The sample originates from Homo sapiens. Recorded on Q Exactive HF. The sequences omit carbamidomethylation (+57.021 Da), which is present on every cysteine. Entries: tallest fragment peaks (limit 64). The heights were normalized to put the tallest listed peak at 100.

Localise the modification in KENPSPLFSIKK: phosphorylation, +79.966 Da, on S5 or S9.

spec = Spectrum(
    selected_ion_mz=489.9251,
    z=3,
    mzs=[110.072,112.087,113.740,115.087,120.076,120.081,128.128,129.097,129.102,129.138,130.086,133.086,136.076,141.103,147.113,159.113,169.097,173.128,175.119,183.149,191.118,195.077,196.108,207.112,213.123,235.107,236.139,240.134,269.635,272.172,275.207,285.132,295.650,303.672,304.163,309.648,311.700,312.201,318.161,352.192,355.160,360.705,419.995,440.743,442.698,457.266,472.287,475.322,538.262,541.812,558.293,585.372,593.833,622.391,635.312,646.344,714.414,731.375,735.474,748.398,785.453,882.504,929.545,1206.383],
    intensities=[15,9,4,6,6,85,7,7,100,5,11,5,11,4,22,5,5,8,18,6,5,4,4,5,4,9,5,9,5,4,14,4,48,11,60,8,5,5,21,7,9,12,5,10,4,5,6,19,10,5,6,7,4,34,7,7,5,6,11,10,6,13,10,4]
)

Assigned site S5: KENPS(ph)PLFSIKK. The ions y4 at 475.322, y5 at 622.391 and y6 at 735.474 fit S5 and not S9.

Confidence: 0.99
Peak identities: [(129.102, "y1-H2O"), (120.081, "F immonium"), (622.391, "y5"), (147.113, "y1"), (318.161, "b6-H3PO4++"), (475.322, "y4"), (275.207, "y2"), (130.086, "y1-NH3"), (735.474, "y6"), (748.398, "b7-H3PO4"), (538.262, "b5-H3PO4"), (240.134, "b2-H2O"), (355.160, "b3-NH3"), (635.312, "b6-H3PO4"), (311.700, "y5++"), (269.635, "b5-H3PO4++"), (457.266, "prec-H3PO4+++")]